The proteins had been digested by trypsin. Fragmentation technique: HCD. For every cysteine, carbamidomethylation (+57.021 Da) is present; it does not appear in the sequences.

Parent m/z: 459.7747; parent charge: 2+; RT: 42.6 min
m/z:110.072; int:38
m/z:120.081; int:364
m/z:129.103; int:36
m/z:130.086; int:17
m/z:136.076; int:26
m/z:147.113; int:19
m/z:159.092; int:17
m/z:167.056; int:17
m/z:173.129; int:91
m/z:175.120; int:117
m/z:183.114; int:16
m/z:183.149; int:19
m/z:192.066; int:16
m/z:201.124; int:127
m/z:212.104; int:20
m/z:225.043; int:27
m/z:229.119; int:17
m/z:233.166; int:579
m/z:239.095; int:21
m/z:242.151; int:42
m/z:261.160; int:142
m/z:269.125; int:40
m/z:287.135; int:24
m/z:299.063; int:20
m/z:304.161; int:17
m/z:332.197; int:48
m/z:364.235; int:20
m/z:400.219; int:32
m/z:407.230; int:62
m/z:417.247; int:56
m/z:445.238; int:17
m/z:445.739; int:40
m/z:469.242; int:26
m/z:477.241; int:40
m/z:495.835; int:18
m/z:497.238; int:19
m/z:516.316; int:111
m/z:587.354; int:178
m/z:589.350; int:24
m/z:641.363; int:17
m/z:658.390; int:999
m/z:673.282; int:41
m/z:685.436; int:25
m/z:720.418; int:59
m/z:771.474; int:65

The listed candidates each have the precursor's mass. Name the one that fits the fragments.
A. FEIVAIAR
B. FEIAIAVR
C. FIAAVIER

Selected: C, FIAAVIER.

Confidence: firm, 99%
Peak identities:
mz,ion
120.081,Imm-F
175.120,y1
233.166,a2
242.151,internal AAV
261.160,b2
287.135,y2-17
304.161,y2
332.197,b3
400.219,y3-17
417.247,y3
516.316,y4
587.354,y5
641.363,y6-17
658.390,y6
771.474,y7